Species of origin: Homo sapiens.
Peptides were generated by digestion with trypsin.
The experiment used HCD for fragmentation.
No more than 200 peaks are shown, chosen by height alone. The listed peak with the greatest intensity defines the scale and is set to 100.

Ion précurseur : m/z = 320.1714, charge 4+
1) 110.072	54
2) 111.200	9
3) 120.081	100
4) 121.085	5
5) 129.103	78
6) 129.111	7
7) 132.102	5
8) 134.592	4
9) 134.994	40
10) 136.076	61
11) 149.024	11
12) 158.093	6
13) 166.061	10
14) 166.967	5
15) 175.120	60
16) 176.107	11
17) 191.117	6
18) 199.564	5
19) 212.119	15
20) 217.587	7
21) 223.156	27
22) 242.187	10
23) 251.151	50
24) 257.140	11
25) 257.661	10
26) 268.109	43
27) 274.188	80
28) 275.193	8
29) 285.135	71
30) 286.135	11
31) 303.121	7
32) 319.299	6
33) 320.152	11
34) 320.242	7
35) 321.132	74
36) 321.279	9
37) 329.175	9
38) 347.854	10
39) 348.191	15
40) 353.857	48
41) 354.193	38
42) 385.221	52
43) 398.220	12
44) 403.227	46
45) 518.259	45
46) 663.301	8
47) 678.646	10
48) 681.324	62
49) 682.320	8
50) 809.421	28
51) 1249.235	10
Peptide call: AFHLKYDEVR, 0.99
Precursor mass error: +0.1 ppm
Intensity explained: 62%
From protein: Parafibromin (CDC73, Q6P1J9)
Position in protein: 475-484
Neutral mass: 1276.656 Da
Assignments:
- immonium H, 110.072
- immonium F, 120.081
- immonium F+i, 121.085
- immonium Y, 136.076
- y1-NH3, 158.093
- y1, 175.120
- a2, 191.117
- internal HL-CO, 223.156
- internal LK, 242.187
- internal HL, 251.151
- internal FH-CO, 257.140
- y2, 274.188
- y2+i, 275.193
- internal FH, 285.135
- y8³⁺, 353.857
- y8³⁺+i, 354.193
- y3-H2O, 385.221
- internal FHL, 398.220
- y4, 518.259
- y5, 681.324
- y6, 809.421